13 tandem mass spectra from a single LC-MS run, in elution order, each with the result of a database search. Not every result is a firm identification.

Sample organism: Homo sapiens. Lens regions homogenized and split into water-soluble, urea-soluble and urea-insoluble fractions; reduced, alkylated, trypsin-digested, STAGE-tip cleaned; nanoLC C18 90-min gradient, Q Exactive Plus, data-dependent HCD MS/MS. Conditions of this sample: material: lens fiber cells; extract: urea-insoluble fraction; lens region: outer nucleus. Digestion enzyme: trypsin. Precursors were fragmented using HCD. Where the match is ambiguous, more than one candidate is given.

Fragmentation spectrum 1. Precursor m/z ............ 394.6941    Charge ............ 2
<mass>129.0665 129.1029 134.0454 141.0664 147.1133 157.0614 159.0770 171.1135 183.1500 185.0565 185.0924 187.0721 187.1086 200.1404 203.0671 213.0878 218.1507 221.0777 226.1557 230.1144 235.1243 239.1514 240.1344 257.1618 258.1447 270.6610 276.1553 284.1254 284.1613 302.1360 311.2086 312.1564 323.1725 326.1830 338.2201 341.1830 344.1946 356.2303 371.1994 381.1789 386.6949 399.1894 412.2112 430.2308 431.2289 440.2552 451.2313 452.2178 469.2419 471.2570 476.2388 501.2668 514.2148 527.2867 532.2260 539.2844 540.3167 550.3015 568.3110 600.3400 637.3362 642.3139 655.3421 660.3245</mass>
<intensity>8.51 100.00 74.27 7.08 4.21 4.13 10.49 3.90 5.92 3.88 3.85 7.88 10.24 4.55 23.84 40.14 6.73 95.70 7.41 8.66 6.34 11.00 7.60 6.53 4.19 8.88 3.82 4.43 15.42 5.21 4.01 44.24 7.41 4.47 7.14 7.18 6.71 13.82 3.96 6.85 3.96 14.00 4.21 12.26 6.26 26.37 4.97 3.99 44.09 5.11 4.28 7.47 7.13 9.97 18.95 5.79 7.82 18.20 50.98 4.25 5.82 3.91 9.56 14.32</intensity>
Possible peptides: unassigned

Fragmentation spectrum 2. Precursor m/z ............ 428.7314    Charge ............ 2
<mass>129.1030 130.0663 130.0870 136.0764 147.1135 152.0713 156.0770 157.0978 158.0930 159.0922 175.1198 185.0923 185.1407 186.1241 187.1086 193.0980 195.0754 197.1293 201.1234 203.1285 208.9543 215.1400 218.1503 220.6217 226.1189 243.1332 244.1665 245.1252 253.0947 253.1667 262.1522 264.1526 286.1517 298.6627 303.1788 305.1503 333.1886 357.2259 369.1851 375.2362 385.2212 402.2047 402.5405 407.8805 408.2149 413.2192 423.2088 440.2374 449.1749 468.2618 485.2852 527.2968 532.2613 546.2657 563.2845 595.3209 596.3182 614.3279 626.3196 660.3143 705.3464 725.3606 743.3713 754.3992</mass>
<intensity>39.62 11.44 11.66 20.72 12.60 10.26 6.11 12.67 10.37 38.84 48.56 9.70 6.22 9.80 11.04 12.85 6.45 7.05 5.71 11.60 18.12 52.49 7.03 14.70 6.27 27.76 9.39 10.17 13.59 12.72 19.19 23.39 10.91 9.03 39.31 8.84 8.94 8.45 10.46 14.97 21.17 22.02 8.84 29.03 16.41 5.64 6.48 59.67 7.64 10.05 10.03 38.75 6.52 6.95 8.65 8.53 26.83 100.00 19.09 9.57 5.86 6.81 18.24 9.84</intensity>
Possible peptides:
#1 LESPPASR | 0.99
Chemical formula: C36H61N11O13 | Monoisotopic mass: 855.4450 Da | Intensity explained: 37% | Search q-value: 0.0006 | Protein: Phakinin (BFSP2, Q13515)
Marked peaks:
y1 175.12
y2 262.15
y3 333.19
y5 527.30
y5(2+) 264.15
y6 614.33
y7 743.37
b2 243.13
y1-17 158.09
y2-17 245.13
y4-17 413.22
y6-18 596.32
y6-18(2+) 298.66
y7-18 725.36
a2 215.14

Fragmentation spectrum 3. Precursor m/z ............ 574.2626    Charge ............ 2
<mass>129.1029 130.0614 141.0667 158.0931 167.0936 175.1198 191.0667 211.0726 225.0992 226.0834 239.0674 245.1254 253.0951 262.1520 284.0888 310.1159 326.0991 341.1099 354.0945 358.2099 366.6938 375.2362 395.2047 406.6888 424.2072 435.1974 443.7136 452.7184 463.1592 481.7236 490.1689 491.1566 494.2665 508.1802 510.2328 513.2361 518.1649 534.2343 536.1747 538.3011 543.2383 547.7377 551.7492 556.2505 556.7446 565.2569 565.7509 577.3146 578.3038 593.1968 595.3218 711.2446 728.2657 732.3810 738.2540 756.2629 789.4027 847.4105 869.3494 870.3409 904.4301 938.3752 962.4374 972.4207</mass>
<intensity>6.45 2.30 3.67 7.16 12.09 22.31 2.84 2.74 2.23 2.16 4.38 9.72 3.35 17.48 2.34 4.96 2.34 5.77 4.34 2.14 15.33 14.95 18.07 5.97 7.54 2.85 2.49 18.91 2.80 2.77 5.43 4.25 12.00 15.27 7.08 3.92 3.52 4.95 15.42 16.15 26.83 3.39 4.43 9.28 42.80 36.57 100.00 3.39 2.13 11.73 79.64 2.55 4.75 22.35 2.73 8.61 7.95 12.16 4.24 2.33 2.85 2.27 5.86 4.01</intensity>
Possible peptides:
#1 (+57.02)-QDDHGYISR | 0.50
#2 QDDH(+57.02)GYISR | 0.20
The peaks do not settle the modification site.
Marked peaks (best match):
y1 175.12
y2 262.15
y3 375.24
y4 538.30
y5 595.32
y6 732.38
y6(2+) 366.69
y7 847.41
y7(2+) 424.21
y8 962.44
y8(2+) 481.72
y2-17 245.13
y3-17 358.21
y5-18 577.31
b2-17 284.09
b4-17 536.17
b5-17 593.20
b6-17 756.26
b7-17 869.35
a1 158.09
prec-18(2+) 565.26
prec-17(2+) 565.75
int. DH-28 225.10
int. DH 253.10
int. DHG 310.12

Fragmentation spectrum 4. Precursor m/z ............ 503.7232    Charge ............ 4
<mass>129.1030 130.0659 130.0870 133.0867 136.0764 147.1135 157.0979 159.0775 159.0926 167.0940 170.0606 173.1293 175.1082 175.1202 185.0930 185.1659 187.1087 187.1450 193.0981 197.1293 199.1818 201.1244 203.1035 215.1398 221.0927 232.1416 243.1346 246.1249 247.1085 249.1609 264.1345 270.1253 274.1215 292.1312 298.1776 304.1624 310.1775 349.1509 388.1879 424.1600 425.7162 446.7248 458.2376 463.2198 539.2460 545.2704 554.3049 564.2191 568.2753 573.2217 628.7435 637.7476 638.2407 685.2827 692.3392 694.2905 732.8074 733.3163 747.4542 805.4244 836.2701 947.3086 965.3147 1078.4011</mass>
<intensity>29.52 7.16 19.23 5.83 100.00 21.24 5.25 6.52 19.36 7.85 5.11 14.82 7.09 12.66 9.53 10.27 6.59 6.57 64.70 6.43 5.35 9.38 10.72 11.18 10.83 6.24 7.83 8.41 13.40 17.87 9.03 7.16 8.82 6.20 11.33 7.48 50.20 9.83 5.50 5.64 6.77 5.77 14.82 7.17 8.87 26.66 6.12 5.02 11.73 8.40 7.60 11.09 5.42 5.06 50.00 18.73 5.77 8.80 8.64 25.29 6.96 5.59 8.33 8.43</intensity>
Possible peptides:
#1 GYQYILEC(+57.02)DHH(+57.02)GGDYK | 0.55
#2 GYQYILEC(+57.02)DH(+57.02)HGGDYK | 0.10
The peaks do not settle the modification site.
Marked peaks (best match):
y1 147.11
y2 310.18
y5 539.25
y5(2+) 270.13
y6 733.32
y9(2+) 573.22
y10(2+) 637.75
y11(2+) 694.29
b2 221.09
b3 349.15
y1-18 129.10
y1-17 130.09
y9-18(2+) 564.22
y10-18(2+) 628.74
y11-18(2+) 685.28
a2 193.10
int. LE-28 215.14
int. LE 243.13
int. YQ-28 264.13
int. YQ 292.13
int. H(+57.02)GGD 424.16
int. YQYI 568.28
Imm-Y 136.08

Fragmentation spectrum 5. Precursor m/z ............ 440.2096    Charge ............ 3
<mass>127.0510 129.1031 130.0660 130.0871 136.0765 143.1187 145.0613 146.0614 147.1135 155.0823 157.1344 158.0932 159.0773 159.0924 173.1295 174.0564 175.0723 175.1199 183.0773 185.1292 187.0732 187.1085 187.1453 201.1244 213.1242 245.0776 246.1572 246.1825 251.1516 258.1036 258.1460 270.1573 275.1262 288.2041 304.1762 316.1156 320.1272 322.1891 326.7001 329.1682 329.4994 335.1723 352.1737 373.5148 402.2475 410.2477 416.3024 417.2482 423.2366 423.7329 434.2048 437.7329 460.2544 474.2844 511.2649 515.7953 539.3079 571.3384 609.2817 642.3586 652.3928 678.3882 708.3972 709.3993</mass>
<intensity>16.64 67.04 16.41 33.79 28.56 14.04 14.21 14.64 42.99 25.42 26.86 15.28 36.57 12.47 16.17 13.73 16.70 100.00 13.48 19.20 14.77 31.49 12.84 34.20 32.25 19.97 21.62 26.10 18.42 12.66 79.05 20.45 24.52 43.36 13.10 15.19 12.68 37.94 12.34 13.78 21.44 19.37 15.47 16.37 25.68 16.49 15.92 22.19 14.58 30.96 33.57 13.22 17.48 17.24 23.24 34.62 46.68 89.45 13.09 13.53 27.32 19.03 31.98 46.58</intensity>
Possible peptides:
#1 EADEALLHNLR with a calcium ion in place of two protons (+37.947 Da) (unlocalised) | 0.90
Protein: Filensin (BFSP1, Q12934)
Marked peaks:
y1 175.12
y2 288.20
y3 402.25
y4 539.31
y4(2+) 270.16
y5 652.39
y5(2+) 326.70
y8(3+) 335.17
y9(3+) 373.51
b3 316.12
y1-17 158.09
y7-17(2+) 410.25
b2-18 183.08
prec-18(3+) 434.20

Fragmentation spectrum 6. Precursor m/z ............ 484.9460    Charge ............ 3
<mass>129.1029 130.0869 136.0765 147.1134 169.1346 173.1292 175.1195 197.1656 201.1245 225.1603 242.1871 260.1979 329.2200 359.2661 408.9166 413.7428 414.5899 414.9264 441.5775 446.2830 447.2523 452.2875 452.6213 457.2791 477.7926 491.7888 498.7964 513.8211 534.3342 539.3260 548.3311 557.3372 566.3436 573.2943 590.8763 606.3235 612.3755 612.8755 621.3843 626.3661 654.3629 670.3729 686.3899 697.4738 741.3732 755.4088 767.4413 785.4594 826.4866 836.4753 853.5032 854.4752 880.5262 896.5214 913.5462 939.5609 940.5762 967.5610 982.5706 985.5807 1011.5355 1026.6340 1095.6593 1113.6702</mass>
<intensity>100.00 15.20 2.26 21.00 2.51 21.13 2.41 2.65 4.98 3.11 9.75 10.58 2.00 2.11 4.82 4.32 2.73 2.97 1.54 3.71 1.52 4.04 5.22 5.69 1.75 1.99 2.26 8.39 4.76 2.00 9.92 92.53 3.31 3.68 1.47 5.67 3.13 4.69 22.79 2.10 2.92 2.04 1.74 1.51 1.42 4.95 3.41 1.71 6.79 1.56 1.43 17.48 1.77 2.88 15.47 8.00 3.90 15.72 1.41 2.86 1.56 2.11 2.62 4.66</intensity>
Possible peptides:
#1 LKSISERLS(+79.97)VLK | 0.85
#2 LKSIS(+79.97)ERLSVLK | 0.10
The peaks do not settle the modification site.
Chemical formula: C61H114N17O21P | Monoisotopic mass: 1451.8113 Da | Intensity explained: 73% | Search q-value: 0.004 | Protein: Lens fiber major intrinsic protein (MIP, P30301)
Marked peaks (best match):
y1 147.11
y2 260.20
y3 359.27
y8 1011.54
y10(2+) 606.32
y11(2+) 670.37
y11(3+) 447.25
b2 242.19
b3 329.22
y1-18 129.10
y1-17 130.09
y6-98 697.47
y8-98 913.55
y8-98(2+) 457.28
y9-98 1026.63
y9-98(2+) 513.82
y10-98 1113.67
y10-98(2+) 557.34
y11-98(2+) 621.38
b2-17 225.16
b9-98(2+) 498.80
b10-98 1095.66
b10-98(2+) 548.33
prec-98(3+) 452.29
int. SI-28 173.13
int. SI 201.12
prec-98(3+)+i 452.62

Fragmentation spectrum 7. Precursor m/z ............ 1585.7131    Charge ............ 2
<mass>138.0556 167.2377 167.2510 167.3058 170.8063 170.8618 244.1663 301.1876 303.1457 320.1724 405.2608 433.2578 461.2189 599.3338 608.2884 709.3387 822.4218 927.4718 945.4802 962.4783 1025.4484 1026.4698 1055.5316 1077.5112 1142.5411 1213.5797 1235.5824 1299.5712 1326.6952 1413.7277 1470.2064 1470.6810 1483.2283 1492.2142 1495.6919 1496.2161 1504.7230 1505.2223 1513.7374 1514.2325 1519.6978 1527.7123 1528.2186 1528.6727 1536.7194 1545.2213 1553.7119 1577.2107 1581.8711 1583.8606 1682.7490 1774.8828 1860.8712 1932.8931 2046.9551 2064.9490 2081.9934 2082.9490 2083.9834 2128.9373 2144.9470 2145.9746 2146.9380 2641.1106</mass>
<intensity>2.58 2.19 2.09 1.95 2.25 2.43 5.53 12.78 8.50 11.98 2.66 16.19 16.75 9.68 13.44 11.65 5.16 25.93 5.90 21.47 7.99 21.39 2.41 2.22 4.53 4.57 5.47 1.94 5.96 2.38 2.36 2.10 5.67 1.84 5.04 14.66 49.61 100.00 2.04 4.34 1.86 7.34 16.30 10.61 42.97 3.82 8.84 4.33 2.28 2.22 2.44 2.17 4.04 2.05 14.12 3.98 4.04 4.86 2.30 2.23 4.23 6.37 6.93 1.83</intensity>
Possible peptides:
#1 YRLPS(+79.97)NVDQSALSC(+57.02)SLSADGM(+15.99)LTFC(+57.02)GPK | 0.98
Chemical formula: C130H209N36O48PS3 | Monoisotopic mass: 3169.3920 Da | Intensity explained: 50% | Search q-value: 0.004 | Protein: Alpha-crystallin A chain (CRYAA, P02489)
Marked peaks:
y2 244.17
y3 301.19
y4 461.22
y5 608.29
y6 709.34
y7 822.42
y9 1026.47
y12 1299.57
y20 2145.97
y24 2641.11
b2 320.17
b3 433.26
b8 1025.45
b19 2144.95
y9-64 962.48
y10-64 1077.51
y12-64 1235.58
y16-64 1682.75
y20-17 2128.94
b2-17 303.15
b5-98 599.33
b8-98 927.47
b9-98 1055.53
b12-98 1326.70
b13-98 1413.73
b19-98 2046.96
a3 405.26
prec-98(2+) 1536.72
prec-64(2+) 1553.71

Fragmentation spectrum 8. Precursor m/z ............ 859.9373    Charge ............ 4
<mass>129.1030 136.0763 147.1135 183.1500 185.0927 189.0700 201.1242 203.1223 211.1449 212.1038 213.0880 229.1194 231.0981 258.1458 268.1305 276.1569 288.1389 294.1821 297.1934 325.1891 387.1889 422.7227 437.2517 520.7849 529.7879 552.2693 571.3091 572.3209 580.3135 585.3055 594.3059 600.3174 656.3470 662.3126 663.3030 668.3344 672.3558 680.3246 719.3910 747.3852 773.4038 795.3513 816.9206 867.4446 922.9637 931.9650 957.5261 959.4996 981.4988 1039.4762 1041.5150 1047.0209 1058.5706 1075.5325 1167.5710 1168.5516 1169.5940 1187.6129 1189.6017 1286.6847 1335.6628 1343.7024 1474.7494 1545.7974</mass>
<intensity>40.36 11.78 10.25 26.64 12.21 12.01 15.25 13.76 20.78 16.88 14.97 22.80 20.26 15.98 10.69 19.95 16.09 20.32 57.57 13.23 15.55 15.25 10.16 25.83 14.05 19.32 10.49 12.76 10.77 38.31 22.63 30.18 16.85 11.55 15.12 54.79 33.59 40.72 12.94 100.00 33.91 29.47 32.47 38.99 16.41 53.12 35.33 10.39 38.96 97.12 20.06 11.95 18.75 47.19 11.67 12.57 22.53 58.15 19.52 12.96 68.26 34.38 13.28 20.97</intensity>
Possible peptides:
#1 IVSHYFPLTEVGMVETSPLPAKPFN(+0.98)QFEEK at M+1 | 0.90
Chemical formula: C160H239N35O47S | Monoisotopic mass: 3434.7108 Da | Intensity explained: 90% | Protein: Gap junction alpha-8 protein (GJA8, P48165)
Marked peaks:
y1 147.11
y2 276.16
y4 552.27
y5 680.32
y6 795.35
y8 1039.48
y9 1167.57
y11 1335.66
y11(2+) 668.33
y13 1545.80
y13(2+) 773.40
y14(2+) 816.92
y15(2+) 867.44
y16(2+) 931.97
y17(2+) 981.50
y18(2+) 1047.02
y19(2+) 1075.53
b4 437.25
b5 600.32
b6 747.39
b7(2+) 422.72
b8 957.53
b9 1058.57
b9(2+) 529.79
b10 1187.61
b10(2+) 594.31
b11 1286.68
b12 1343.70
b12(2+) 672.36
b13 1474.75
y1-18 129.10
y2-18 258.15
y3-18 387.19
y5-18 662.31
y5-17 663.30
y16-18(2+) 922.96
b9-18(2+) 520.78
b10-18 1169.59
b10-18(2+) 585.31
a5 572.32
a6 719.39
int. PL-28 183.15
int. SP 185.09
int. GM 189.07
int. EV-28 201.12
int. PL 211.14
int. TE-18 213.09
int. EV 229.12
int. TE 231.10
int. VGM 288.14
int. PAK 297.19
int. PAKPFN(+0.98) 656.35
Imm-Y 136.08

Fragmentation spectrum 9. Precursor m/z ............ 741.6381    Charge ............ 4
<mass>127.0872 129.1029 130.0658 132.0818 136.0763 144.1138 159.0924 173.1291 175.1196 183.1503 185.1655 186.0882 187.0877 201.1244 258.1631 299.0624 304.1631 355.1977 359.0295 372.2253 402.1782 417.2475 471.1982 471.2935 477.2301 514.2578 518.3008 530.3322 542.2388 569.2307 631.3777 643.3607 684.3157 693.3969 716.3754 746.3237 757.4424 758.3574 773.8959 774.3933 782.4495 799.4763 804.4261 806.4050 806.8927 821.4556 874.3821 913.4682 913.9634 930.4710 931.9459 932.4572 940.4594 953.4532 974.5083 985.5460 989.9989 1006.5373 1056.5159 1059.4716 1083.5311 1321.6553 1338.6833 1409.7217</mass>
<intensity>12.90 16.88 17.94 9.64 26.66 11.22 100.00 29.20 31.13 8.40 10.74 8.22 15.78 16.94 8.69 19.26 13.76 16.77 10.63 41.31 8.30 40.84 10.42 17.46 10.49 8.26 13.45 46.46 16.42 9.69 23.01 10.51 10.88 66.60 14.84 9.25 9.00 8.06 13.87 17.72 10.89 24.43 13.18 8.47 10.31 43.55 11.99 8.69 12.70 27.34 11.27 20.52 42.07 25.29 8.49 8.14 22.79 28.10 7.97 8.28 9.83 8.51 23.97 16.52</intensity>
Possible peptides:
#1 SLK(+43.01)VLSGAWVGFEHAGFQGQQYILER | 0.90
Chemical formula: C136H203N37O38 | Monoisotopic mass: 2962.5090 Da | Intensity explained: 66% | Protein: Beta-crystallin A4 (CRYBA4, P53673)
Marked peaks:
y1 175.12
y2 304.16
y3 417.25
y4 530.33
y5 693.40
y6 821.46
y8 1006.54
y11 1338.68
y12 1409.72
y13(2+) 773.90
y16(2+) 940.46
y17(2+) 990.00
b2 201.12
b3 372.23
b4 471.29
b8 799.48
b9 985.55
b25(3+) 930.47
y6-17 804.43
y11-17 1321.66
y16-17(2+) 931.95
b3-17 355.20
b8-17 782.45
a2 173.13
int. QG 186.09
int. SGAW 402.18
int. GFEH 471.20
int. QYIL 518.30
Imm-Y 136.08
Imm-W 159.09
y13(2+)+i 774.39

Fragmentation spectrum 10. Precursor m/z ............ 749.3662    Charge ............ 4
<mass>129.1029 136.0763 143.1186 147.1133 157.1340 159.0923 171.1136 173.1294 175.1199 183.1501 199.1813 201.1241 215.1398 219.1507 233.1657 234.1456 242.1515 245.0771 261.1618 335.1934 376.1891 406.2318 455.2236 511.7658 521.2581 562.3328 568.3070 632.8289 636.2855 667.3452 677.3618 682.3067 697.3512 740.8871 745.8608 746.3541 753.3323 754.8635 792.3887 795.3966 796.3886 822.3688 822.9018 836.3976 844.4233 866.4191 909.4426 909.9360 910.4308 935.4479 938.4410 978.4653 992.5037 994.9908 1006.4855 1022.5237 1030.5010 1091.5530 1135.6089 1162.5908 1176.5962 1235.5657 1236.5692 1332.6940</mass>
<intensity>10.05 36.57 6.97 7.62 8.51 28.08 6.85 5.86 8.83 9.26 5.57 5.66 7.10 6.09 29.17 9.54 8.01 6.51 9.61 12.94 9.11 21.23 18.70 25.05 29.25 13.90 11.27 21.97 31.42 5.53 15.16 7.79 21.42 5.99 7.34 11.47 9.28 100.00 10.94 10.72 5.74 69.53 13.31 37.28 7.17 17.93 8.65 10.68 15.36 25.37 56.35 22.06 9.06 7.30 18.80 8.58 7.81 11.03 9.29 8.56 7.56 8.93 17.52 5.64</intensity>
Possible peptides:
#1 RVC(+57.02)EHLNLLEEDYFGLAIWDN(+0.98)ATSK | 0.99
Chemical formula: C133H200N34O43S | Monoisotopic mass: 2993.4229 Da | Intensity explained: 69% | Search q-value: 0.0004 | Protein: Protein 4.1 (EPB41, P11171)
Marked peaks:
y1 147.11
y2 234.15
y3 335.19
y4 406.23
y5 521.26
y6 636.29
y7 822.37
y8 935.45
y9 1006.49
y11 1176.60
b5 682.31
b6 795.40
b7 909.44
b7(2+) 455.22
b8 1022.52
b8(2+) 511.77
b9 1135.61
b9(2+) 568.31
b10(2+) 632.83
b11(2+) 697.35
b12(2+) 754.86
b13(2+) 836.40
b14(2+) 909.94
b15(2+) 938.44
b16(2+) 994.99
b17(2+) 1030.50
y1-18 129.10
b12-18(2+) 745.86
b12-17(2+) 746.35
int. GL-28 143.12
int. GL 171.11
int. GLA 242.15
int. ED 245.08
Imm-Y 136.08
b14(2+)+i 910.43

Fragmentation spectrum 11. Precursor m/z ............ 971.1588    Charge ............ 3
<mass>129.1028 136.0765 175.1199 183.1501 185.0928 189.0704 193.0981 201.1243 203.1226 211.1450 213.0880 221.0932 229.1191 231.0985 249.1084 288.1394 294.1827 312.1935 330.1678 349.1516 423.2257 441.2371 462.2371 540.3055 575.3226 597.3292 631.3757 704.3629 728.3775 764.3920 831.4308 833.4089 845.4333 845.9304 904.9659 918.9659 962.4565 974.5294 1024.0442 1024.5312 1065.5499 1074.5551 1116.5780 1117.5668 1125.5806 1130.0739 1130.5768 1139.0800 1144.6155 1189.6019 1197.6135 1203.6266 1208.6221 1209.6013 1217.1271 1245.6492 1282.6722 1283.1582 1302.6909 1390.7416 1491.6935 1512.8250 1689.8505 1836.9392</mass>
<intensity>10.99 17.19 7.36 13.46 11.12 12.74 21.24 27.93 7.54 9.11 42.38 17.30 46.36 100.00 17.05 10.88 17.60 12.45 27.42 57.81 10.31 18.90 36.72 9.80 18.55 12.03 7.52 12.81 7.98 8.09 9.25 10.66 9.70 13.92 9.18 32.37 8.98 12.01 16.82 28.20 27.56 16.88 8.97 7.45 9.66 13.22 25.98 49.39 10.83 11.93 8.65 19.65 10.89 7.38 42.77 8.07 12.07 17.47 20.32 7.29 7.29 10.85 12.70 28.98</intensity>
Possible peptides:
#1 GYQLLEEEKIVSHYFPLTEVGMVET | 0.99
Chemical formula: C133H203N29O42S | Monoisotopic mass: 2910.4361 Da | Intensity explained: 75% | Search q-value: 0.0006 | Protein: Gap junction alpha-8 protein (GJA8, P48165)
Marked peaks:
y2 249.11
b2 221.09
b3 349.15
b4 462.24
b5 575.32
b6 704.36
b7 833.41
b8 962.46
b10 1203.63
b11 1302.69
b14 1689.85
b14(2+) 845.43
b15 1836.94
b15(2+) 918.97
b17(2+) 1024.04
b18(2+) 1074.56
b19(2+) 1139.08
b21(2+) 1217.13
y2-18 231.10
y3-18 330.17
b18-18(2+) 1065.55
b19-18(2+) 1130.07
b19-17(2+) 1130.58
b21-17(2+) 1208.62
a2 193.10
int. PL-28 183.15
int. GM 189.07
int. EV-28 201.12
int. PL 211.15
int. EV 229.12
int. VGM 288.14
int. PLT-18 294.18
int. PLT 312.19
int. PLTE 441.24
int. PLTEV 540.31
int. PLTEVG 597.33
Imm-Y 136.08
b14(2+)+i 845.93

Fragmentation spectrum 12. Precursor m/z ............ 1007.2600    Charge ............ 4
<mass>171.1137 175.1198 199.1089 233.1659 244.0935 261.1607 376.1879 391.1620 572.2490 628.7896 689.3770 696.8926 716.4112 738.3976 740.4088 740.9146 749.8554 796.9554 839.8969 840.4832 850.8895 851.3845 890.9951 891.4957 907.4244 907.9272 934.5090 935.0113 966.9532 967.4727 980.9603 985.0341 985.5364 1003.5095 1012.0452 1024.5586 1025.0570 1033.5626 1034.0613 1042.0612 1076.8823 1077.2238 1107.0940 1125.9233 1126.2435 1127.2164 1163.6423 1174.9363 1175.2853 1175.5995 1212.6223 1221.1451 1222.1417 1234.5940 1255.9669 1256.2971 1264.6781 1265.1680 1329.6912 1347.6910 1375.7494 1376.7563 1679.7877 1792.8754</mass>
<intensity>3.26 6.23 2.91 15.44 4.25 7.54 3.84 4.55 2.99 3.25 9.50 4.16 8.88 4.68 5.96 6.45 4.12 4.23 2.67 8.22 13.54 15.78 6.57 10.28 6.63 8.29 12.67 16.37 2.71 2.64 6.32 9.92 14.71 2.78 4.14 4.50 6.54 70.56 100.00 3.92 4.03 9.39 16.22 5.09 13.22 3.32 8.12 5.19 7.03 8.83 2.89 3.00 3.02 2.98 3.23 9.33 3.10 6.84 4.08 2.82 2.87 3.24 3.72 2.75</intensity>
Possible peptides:
#1 LFDQFFGEHLLESDLFPTSTSLSPFYLRPPSFLR with a sodium ion in place of a proton (+21.982 Da) (unlocalised) | 0.90
Protein: Alpha-crystallin B chain (CRYAB, P02511)
Marked peaks:
y1 175.12
y6 716.41
y11(2+) 696.89
y12(2+) 740.41
y13(2+) 796.96
y15(2+) 891.00
y16(2+) 934.51
y17(2+) 985.03
y18(2+) 1033.56
y18(3+) 689.38
y19(2+) 1107.09
y19(3+) 738.40
y20(2+) 1163.64
y21(2+) 1221.15
y22(2+) 1264.68
y28(3+) 1076.88
y29(3+) 1125.92
y30(3+) 1174.94
y32(3+) 1255.97
b2 261.16
b3 376.19
b10 1234.59
b11 1347.69
b12(2+) 749.86
b14(2+) 850.89
b15(2+) 907.42
b16(2+) 980.96
y11-17 1375.75
y18-18(2+) 1024.56
y18-17(2+) 1025.06
y21-17(2+) 1212.62
a2 233.17
int. PT-28 171.11
int. PT 199.11
int. DQ 244.09
int. FDQ 391.16
y12(2+)+i 740.91
b14(2+)+i 851.38
y15(2+)+i 891.50
b15(2+)+i 907.93
y16(2+)+i 935.01
y17(2+)+i 985.54
y18(2+)+i 1034.06
y28(3+)+i 1077.22
y32(3+)+i 1256.30
y11-17+i 1376.76

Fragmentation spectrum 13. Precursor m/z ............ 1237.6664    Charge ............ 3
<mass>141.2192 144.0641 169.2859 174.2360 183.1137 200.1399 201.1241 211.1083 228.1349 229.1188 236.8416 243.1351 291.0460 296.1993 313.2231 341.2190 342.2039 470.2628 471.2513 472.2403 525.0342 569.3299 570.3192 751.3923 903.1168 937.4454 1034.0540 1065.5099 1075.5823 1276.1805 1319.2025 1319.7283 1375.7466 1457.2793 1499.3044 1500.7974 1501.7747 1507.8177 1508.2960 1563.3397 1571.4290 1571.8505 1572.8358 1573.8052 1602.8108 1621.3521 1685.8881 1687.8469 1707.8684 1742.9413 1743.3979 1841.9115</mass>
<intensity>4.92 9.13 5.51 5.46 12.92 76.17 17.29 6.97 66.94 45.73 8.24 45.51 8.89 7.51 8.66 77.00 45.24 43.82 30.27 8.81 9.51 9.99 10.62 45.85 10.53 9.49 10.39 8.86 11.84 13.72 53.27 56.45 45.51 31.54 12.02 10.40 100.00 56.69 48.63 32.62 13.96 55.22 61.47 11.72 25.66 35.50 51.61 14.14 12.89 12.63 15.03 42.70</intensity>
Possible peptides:
#1 NLLEVQTYISILQQ(+0.98)IIHTTPPASIVTSGMREEK | 0.40
#2 NLLEVQTYISILQ(+0.98)QIIHTTPPASIVTSGMREEK | 0.35
The peaks do not settle the modification site.
Marked peaks (best match):
y8 937.45
y14 1501.77
y14(2+) 751.39
y15 1602.81
y19(2+) 1034.05
y24(2+) 1319.20
y25(2+) 1375.75
y26(2+) 1457.28
y30(2+) 1685.89
b2 228.13
b3 341.22
b4 470.26
b5 569.33
b2-17 211.11
a2 200.14
a3 313.22
int. IS-18 183.11
int. IS 201.12
int. EV 229.12
int. LE 243.14
int. LEV 342.20